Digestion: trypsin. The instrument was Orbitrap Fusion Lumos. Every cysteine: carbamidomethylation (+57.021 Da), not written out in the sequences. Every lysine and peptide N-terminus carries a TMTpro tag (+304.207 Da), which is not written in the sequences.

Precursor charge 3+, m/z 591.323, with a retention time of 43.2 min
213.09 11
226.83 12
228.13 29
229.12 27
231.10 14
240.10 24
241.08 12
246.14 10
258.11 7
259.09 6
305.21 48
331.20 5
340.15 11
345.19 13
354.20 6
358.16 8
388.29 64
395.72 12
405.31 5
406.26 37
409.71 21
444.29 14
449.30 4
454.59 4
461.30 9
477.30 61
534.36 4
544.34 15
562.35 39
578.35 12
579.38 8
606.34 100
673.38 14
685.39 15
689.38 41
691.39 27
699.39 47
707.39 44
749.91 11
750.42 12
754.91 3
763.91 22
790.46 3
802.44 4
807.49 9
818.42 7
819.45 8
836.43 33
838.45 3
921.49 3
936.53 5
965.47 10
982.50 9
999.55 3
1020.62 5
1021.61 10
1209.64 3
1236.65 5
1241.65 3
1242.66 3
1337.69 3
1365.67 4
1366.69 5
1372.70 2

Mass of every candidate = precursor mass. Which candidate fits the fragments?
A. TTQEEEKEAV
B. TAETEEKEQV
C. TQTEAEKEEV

Candidate B. Matches (b and y ions) = 2 for A, 12 for B and 2 for C.

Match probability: 99%
Ions assigned: 213.09 -> int(ET-H2O), 228.13 -> y2-H2O, 229.12 -> y2-NH3, 231.10 -> int(ET), 240.10 -> int(EQ-H2O), 241.08 -> int(EE-H2O), 246.14 -> y2, 258.11 -> int(EQ), 259.09 -> int(EE), 305.21 -> whole tag, 358.16 -> y3-NH3, 406.26 -> b1, 449.30 -> a2, 477.30 -> b2, 534.36 -> int(EK-CO), 544.34 -> int(EK-H2O), 562.35 -> int(EK), 578.35 -> a3, 606.34 -> b3, 673.38 -> int(EEK-H2O), 689.38 -> b4-H2O, 691.39 -> int(EEK), 699.39 -> b7++, 707.39 -> b4, 754.91 -> b8-H2O++, 763.91 -> b8++, 790.46 -> y4-NH3, 807.49 -> y4, 818.42 -> b5-H2O, 819.45 -> int(EKEQ), 836.43 -> b5, 936.53 -> y5, 965.47 -> b6, 1366.69 -> y9